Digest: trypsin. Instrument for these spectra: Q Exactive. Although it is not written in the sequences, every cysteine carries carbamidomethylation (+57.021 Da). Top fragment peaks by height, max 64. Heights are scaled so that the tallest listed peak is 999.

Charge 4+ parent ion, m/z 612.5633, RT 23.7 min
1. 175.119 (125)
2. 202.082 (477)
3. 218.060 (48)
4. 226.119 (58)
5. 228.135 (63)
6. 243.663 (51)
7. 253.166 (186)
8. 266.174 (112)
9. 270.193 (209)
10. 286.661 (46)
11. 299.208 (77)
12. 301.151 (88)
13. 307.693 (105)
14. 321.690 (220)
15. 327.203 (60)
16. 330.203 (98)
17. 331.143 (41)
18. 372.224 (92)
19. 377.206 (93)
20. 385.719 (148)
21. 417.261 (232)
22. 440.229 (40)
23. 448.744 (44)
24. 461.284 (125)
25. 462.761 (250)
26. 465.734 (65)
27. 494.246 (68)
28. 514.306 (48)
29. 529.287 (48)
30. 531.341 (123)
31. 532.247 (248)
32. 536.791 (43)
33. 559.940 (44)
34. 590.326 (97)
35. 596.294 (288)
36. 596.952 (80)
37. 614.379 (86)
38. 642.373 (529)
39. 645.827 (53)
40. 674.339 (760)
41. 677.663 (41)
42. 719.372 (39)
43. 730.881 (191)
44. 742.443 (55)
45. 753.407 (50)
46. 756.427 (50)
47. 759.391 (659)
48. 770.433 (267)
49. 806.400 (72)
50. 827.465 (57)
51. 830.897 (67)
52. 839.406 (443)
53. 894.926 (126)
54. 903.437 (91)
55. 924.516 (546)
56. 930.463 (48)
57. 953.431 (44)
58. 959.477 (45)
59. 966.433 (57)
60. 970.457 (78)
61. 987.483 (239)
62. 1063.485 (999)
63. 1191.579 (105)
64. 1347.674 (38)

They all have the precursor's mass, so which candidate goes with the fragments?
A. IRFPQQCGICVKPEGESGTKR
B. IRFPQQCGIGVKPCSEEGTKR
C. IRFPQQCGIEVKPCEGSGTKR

B: IRFPQQCGIGVKPCSEEGTKR.

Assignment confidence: very high
Peak annotations: 175.12 [y1], 218.06 [int. CG], 226.12 [int. PQ], 228.14 [int. GIG], 253.17 [b2-NH3], 270.19 [b2], 286.66 [y5-H2O(2+)], 321.69 [b5(2+)], 327.20 [int. GIGV], 331.14 [int. CGI], 377.21 [b6-NH3(2+)], 385.72 [b6(2+)], 417.26 [b3], 461.28 [y4], 465.73 [b7(2+)], 494.25 [b8(2+)], 529.29 [int. RFPQ], 532.25 [y9(2+)], 559.94 [y15(3+)], 590.33 [y5], 596.29 [y10(2+)], 614.38 [a5], 642.37 [b5], 645.83 [y11(2+)], 674.34 [y12(2+)], 677.66 [y18(3+)], 719.37 [y6], 730.88 [y13(2+)], 742.44 [a6], 753.41 [b6-NH3], 759.39 [y14(2+)], 770.43 [b6], 806.40 [y7], 830.90 [y15-NH3(2+)], 839.41 [y15(2+)], 894.93 [y16-NH3(2+)], 903.44 [y16(2+)], 930.46 [b7], 959.48 [a8], 966.43 [y8], 970.46 [b8-NH3], 987.48 [b8], 1063.49 [y9], 1191.58 [y10], 1347.67 [y12]